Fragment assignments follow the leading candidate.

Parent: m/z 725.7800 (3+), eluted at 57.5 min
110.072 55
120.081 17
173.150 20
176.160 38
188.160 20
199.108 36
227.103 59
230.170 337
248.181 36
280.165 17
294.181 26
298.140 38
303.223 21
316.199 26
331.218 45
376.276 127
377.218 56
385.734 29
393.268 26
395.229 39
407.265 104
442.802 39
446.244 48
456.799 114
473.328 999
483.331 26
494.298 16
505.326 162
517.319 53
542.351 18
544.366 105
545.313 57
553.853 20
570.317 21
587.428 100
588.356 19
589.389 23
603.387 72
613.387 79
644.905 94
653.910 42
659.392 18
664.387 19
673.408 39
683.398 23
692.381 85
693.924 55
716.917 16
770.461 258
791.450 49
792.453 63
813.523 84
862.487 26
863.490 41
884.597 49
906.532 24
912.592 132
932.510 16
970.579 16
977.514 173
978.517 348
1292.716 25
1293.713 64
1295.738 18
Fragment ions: {"376.276": "y1 +K(+229.16)", "473.328": "y2 +P", "544.366": "y3 +A", "673.408": "y4 +E", "770.461": "y5 +P", "385.734": "y5^2+", "970.579": "y7 +TV", "587.428": "b1 +(+229.16)-K(+229.16)", "813.523": "b3 +PE", "407.265": "b3^2+", "912.592": "b4 +V", "456.799": "b4^2+", "505.326": "b5^2+ +P", "553.853": "b6^2+ +P", "603.387": "b7^2+ +V", "653.910": "b8^2+ +T", "377.218": "y5-NH3^2+", "644.905": "b8-H2O^2+", "884.597": "a4", "199.108": "int PE-CO", "227.103": "int PE", "294.181": "int VPP", "298.140": "int PEA", "395.229": "int PPVT", "494.298": "int PPVTV", "230.170": "cleaved tag"}
Assignment: (+229.16)-K(+229.16)PEVPPVTVPEAPK(+229.16) [confident, 99%]
Formula: C93[13C]12H174N19[15N]3O26 | Calculated mass: 2174.3283 Da | Precursor error: -4.7 ppm | Explained intensity: 64% | Backbone bonds with an ion: 12 of 13 | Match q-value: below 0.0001 | Species: Equus caballus | Neutral mass: 2174.318 Da | Residues the ladder does not order: P2-E3

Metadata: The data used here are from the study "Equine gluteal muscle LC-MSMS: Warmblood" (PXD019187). Organism of origin: Equus caballus. Experimental condition: strain: Warmblood; material: gluteus medius muscle; mixed groups: myofibrillar myopathy and control horses in one TMT10 set; extract: RIPA buffer protein extract, tryptic peptides. Enzyme used for proteolysis: trypsin. Instrument used: Q Exactive HF.